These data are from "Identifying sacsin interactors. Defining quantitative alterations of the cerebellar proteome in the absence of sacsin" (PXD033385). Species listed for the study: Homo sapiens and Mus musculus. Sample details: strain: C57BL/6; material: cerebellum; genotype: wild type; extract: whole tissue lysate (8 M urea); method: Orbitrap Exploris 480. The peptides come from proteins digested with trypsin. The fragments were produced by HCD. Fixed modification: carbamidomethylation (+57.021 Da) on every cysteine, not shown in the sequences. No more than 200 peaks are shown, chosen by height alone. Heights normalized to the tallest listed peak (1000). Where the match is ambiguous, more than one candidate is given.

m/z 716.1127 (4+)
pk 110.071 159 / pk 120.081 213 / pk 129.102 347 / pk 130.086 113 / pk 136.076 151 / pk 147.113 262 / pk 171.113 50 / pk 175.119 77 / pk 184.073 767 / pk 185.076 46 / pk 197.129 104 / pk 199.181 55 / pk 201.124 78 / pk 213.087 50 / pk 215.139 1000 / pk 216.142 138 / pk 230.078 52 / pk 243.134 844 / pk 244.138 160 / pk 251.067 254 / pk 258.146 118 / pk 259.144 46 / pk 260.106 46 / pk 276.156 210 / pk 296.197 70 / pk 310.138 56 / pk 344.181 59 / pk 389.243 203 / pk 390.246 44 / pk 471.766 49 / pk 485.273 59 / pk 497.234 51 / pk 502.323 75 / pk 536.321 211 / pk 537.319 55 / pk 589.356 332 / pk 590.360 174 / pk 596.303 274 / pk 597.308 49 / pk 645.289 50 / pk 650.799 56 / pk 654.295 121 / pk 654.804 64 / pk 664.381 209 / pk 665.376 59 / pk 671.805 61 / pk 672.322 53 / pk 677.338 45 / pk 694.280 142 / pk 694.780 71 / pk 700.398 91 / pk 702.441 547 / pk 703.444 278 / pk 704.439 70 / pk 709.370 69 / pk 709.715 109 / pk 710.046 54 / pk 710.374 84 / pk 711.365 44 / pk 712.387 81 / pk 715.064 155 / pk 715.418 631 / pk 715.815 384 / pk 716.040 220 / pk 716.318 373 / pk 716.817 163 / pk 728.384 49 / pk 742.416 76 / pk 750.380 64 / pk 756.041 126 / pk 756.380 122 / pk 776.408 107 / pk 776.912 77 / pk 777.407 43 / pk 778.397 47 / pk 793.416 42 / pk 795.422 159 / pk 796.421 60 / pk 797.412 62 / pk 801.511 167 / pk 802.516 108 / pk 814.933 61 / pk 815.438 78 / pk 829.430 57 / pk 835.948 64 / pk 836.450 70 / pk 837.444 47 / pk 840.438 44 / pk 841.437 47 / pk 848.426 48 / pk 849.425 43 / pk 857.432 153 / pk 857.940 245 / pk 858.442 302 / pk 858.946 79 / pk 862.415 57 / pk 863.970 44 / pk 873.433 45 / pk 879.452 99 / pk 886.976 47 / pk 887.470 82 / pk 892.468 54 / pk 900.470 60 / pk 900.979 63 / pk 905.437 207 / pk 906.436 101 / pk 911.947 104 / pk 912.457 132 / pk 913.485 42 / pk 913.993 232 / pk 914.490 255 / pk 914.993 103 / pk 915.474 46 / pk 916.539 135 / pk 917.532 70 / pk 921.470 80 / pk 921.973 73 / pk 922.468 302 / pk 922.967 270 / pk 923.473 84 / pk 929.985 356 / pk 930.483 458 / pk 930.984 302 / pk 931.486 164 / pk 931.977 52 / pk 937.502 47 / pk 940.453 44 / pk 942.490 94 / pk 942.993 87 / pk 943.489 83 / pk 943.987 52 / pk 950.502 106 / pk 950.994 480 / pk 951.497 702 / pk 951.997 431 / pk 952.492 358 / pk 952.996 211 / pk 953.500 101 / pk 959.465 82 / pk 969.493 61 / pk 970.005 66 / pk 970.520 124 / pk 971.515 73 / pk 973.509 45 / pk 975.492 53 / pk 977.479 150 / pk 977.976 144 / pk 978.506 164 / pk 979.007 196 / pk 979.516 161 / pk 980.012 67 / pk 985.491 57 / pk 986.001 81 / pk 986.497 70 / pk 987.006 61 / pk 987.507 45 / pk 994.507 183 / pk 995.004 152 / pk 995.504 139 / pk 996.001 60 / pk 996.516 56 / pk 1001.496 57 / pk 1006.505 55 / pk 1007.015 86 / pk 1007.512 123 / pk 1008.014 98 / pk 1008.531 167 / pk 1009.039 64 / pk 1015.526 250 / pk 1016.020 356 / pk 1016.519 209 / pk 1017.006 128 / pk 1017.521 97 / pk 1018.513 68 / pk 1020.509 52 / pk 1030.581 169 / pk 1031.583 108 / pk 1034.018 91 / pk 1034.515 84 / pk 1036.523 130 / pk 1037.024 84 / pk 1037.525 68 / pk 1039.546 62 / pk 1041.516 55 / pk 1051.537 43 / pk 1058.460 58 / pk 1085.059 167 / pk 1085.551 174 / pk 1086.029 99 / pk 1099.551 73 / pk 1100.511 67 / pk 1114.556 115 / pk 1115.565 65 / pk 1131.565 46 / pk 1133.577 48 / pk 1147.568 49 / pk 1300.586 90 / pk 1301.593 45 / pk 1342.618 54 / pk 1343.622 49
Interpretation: VPVGDQPPDIEYQIRDMIMQFITR (confidence 99%)
PTMs: none; Formula: C127H201N33O38S2; Mass error: -1.2 ppm; Intensity explained: 20%; Organism: Mus musculus; Stretches of unproven order: G4-Q6, I14-D16, I22-T23
Marked peaks: [(922.47, "y14^2"), (858.44, "y13^2 iso1"), (596.30, "b6"), (922.97, "y14^2 iso1"), (857.94, "y13^2"), (120.08, "immonium F"), (536.32, "y4"), (664.38, "y5"), (905.44, "b9"), (389.24, "y3"), (1085.06, "y17^2"), (795.42, "y6"), (136.08, "immonium Y"), (977.48, "b17^2"), (977.98, "b17^2 iso1"), (1036.52, "y16^2"), (756.04, "y18^3"), (756.38, "y18^3 iso1"), (776.41, "y12^2"), (197.13, "b2"), (911.95, "b16^2"), (906.44, "b9 iso1"), (1034.02, "b18^2"), (1034.52, "b18^2 iso1"), (1037.02, "y16^2 iso1"), (923.47, "y14^2 iso2"), (712.39, "y11^2"), (921.47, "y23^3"), (858.95, "y13^2 iso2"), (776.91, "y12^2 iso1"), (175.12, "y1"), (1099.55, "b19^2"), (296.20, "b3"), (1037.53, "y16^2 iso2"), (1039.55, "y8"), (796.42, "y6 iso1"), (1001.50, "b10-NH3"), (310.14, "internal-PPD"), (497.23, "internal-PVGDQ"), (597.31, "b6 iso1"), (1147.57, "b11"), (1133.58, "y18^2"), (778.40, "y6-NH3"), (259.14, "y2-NH3"), (390.25, "y3 iso1"), (777.41, "y12^2 iso2")]